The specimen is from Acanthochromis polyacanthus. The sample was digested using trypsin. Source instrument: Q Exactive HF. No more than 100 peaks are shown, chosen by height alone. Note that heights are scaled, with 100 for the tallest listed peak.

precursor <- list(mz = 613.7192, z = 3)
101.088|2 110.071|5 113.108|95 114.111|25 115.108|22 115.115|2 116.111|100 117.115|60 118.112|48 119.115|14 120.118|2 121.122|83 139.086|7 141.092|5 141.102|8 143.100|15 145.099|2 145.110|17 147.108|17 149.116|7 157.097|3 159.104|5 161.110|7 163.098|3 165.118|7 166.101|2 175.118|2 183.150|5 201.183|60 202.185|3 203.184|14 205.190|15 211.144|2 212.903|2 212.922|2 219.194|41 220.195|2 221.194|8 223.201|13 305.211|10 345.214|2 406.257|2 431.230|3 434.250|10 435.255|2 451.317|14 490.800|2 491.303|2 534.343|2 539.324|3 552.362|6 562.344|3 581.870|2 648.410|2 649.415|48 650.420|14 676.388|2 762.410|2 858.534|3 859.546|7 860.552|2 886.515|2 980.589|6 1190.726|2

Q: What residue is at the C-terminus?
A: Lysine, written K.

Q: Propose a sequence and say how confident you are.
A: [iTRAQ8plex]-EK[iTRAQ8plex]NPLPTK[iTRAQ8plex] (99%)

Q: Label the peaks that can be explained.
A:
- y1+, 451.317
- y2+, 552.362
- y3+, 649.415
- y5+, 859.546
- b1+, 434.250
- b3+, 980.589
- b3++, 490.800
- b4++, 539.324
- b5+, 1190.726
- a1+, 406.257
- whole tag, 305.211
- reporter, 113.108
- reporter, 114.111
- reporter, 115.108
- reporter, 115.115
- reporter, 116.111
- reporter, 117.115
- reporter, 118.112
- reporter, 119.115
- reporter, 120.118
- reporter, 121.122
- b1+ isotope, 435.255
- b3++ isotope, 491.303
- y3+ isotope, 650.420
- y5+ isotope, 860.552

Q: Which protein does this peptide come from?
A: Thymosin beta 2 (A0A3Q1H329), residues 39 to 46.

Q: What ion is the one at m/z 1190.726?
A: The annotation at m/z 1190.726 is b5+, which stands for the first 5 residues (EKNPL), charge 1+.

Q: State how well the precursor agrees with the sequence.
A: The error is -2.0 ppm relative to the theoretical m/z of 613.7204.